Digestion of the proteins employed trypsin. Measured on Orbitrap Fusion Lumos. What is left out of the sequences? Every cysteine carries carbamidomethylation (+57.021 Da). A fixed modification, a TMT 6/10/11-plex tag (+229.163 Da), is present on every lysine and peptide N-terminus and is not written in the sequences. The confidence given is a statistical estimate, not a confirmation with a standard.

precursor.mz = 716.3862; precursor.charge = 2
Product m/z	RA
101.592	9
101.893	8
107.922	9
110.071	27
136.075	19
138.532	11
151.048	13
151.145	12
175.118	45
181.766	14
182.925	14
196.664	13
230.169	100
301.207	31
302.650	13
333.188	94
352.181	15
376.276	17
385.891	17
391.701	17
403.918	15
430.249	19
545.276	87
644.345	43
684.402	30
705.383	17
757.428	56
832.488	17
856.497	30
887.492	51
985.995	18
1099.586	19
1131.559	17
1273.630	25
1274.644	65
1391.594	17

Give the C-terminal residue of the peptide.
Arginine [R].

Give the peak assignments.
| m/z | ion |
|---|---|
| 175.118 | y1 +R |
| 333.188 | y3 +SA |
| 887.492 | y9 |
| 1131.559 | y11 +ED |
| 301.207 | b1 +A |
| 430.249 | b2 +E |
| 545.276 | b3 +D |
| 644.345 | b4 +V |
| 757.428 | b5 +L |
| 856.497 | b6 +V |
| 1099.586 | b9 +GAD |
| 230.169 | intact tag |

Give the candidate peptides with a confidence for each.
AEDVLVGADSAR (confidence 99%)